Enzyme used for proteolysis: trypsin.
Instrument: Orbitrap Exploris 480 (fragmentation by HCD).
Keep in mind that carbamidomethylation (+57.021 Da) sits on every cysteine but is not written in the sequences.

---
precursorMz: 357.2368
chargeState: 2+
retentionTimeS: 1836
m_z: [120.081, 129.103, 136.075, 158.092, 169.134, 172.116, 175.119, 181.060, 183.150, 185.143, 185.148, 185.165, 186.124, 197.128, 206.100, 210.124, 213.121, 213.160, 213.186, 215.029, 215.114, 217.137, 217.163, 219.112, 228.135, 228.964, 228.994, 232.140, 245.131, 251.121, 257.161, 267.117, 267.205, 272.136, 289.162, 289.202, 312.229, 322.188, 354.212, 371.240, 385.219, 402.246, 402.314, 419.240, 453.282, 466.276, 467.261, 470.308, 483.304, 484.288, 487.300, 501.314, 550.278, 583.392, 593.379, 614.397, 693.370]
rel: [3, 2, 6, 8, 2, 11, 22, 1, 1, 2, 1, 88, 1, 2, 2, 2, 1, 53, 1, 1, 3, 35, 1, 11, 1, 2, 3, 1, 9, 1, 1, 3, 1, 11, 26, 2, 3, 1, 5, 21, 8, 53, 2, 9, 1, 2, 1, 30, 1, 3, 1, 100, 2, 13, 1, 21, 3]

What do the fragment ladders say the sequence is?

Converting the precursor at m/z 357.2368 (2+) to neutral mass gives 712.459 Da.

For the y series, read from the C-terminus and start from water plus a proton (19.018):
y1 175.119: +156.101 = R
y2 232.140: +57.021 = G
y3 289.162: +57.022 = G
y4 402.246: +113.084 = L/I
y5 501.314: +99.068 = V
y6 614.397: +113.083 = L/I
Last y -> MH+ (whole peptide): 99.07 = V

b-ion ladder, read starting at the N-terminus, from a single proton (1.007):
b2 213.160: +212.153 = maybe L/I + V; order not shown
b3 312.229: +99.069 = V

The matched peptide reads VLVLGGR and has a calculated mass of 712.460 Da. Telling L from I takes more than these masses.

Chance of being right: 99%
Ions assigned: 158.09 = y1-NH3, 175.12 = y1, 185.17 = a2, 213.16 = b2, 215.11 = y2-NH3, 228.14 = internal LGG, 232.14 = y2, 272.14 = y3-NH3, 289.16 = y3, 312.23 = b3, 385.22 = y4-NH3, 402.25 = y4, 484.29 = y5-NH3, 501.31 = y5, 614.40 = y6